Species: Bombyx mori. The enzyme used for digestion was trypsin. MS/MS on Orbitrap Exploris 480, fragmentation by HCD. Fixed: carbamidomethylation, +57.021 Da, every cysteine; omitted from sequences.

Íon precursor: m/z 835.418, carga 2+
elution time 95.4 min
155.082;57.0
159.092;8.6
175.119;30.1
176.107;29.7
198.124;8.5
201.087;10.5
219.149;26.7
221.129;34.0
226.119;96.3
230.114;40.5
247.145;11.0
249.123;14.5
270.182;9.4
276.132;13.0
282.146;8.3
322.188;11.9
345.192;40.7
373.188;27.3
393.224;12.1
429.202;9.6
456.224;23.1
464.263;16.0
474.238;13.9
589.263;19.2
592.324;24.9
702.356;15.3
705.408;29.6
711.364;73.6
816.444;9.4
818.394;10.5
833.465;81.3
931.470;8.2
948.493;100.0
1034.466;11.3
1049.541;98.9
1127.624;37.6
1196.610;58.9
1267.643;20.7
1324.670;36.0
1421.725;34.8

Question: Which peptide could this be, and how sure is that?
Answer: FTPGAFTN(deam)QIQAAFR
Assignment confidence: 99%

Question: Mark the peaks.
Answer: 948.49 is y8, 1049.54 is y9, 226.12 is PGA internal, 833.47 is y7, 711.36 is y13++, 1196.61 is y10, 155.08 is PG internal, 1324.67 is y12, 1421.73 is y13, 221.13 is a2, 175.12 is y1, 705.41 is y6, 373.19 is PGAF internal, 592.32 is y5, 456.22 is b5-H2O, 1267.64 is y11, 589.26 is PGAFTN(deam) internal, 464.26 is y4, 702.36 is y13-H2O++, 249.12 is b2, 474.24 is b5, 393.22 is y3, 322.19 is y2, 816.44 is y7-NH3, 931.47 is y8-NH3

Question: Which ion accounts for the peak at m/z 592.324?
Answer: The peak at m/z 592.324 belongs to y5, i.e. the last 5 residues (QAAFR), charge 1+.

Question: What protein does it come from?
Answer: Small ribosomal subunit protein uS2 (Q5UAP4), residues 103 to 117 (other genes whose proteins hold it: 3).

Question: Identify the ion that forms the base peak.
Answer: The m/z 948.493 peak is y8, meaning the last 8 residues (NQIQAAFR), charge 1+.